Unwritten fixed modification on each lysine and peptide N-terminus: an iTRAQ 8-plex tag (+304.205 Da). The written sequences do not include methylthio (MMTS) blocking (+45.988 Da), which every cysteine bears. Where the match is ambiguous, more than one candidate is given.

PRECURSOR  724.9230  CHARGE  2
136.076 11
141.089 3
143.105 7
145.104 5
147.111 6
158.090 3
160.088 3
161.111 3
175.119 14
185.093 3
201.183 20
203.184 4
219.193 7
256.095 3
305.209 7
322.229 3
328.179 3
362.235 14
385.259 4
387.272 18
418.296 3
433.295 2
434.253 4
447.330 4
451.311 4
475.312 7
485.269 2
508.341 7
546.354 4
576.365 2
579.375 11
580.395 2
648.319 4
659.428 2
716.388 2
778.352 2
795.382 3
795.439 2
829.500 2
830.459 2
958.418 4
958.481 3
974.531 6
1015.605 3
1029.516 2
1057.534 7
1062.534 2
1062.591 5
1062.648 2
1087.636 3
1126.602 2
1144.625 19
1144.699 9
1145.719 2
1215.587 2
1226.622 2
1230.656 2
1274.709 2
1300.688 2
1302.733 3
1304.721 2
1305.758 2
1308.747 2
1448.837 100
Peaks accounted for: {"y(1) +R": 175.119, "y(3) +VI": 387.272, "y(9)": 974.531, "b(1) +G": 362.235, "b(2) +L": 475.312, "b(3) +A": 546.354, "b(4) +L": 659.428, "b(8)": 1062.591, "b(10) +VI": 1274.709, "y(1)-NH3": 158.090, "y(4)-NH3": 485.269, "b(9)-NH3": 1144.625, "a(2)": 447.330, "parent": 1448.837}
Best hit: GLALSNSDVIR (high, 99%)
PTMs: only the fixed ones | Molecular formula: C55[13C]7H109N18[15N]O20 | Error: +0.9 ppm | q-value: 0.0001 | Source protein: Ubiquitin carboxyl-terminal hydrolase isozyme L5 (UCHL5, Q9Y5K5) | Position in protein: 127-137 | Protein's organism: Homo sapiens

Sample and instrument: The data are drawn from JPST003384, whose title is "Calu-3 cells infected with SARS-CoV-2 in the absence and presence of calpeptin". Taxon: Homo sapiens. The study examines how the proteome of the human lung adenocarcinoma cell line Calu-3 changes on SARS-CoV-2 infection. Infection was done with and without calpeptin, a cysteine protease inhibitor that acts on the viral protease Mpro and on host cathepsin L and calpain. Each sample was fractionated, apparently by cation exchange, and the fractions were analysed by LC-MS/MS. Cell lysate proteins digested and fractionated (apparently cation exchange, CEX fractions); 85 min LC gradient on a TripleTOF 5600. Recorded for this sample: strain: Calu-3; material: cells. The sample was digested using trypsin. Measured on TripleTOF 5600.